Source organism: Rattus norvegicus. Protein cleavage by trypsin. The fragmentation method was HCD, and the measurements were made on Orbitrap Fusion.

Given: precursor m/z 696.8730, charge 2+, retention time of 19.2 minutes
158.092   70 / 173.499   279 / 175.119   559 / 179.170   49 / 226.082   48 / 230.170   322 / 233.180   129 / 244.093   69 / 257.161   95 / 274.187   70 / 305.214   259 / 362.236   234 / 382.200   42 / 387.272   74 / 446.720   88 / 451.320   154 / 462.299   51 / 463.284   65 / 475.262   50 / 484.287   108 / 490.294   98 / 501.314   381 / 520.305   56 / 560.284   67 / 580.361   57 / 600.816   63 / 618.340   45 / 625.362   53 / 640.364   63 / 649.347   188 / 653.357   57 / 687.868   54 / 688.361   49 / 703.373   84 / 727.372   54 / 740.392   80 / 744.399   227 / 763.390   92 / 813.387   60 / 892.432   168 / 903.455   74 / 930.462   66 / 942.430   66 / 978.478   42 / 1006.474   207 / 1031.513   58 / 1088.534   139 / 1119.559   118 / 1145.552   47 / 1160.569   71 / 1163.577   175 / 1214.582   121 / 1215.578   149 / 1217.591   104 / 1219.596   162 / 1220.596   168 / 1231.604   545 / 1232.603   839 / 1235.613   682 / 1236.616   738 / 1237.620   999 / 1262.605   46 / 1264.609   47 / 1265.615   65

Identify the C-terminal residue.
Arginine, R.

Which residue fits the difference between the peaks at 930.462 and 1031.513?
The residue matching the gap of 101.051 is threonine (T), residue mass 101.048.

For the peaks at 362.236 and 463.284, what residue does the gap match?
It works out to 101.048, which fits threonine (T) (residue mass 101.048).

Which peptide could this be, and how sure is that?
- (tmtpro)-GTGENENLVR | 0.99

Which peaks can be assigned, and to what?
* 158.092 = y1-NH3
* 175.119 = y1
* 257.161 = y2-NH3
* 274.187 = y2
* 305.214 = whole tag
* 362.236 = b1
* 387.272 = y3
* 463.284 = b2
* 484.287 = y4-NH3
* 501.314 = y4
* 520.305 = b3
* 649.347 = b4
* 687.868 = prec-H2O^2
* 688.361 = prec-NH3^2
* 727.372 = y6-NH3
* 744.399 = y6
* 763.390 = b5
* 892.432 = b6
* 930.462 = y8
* 978.478 = a7
* 1006.474 = b7
* 1031.513 = y9
* 1119.559 = b8

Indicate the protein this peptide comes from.
PHD finger protein 14 (Phf14, A0A8I6ASZ4), residues 868 to 877.

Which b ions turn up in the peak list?
b1, b2, b3, b4, b5, b6, b7 and b8.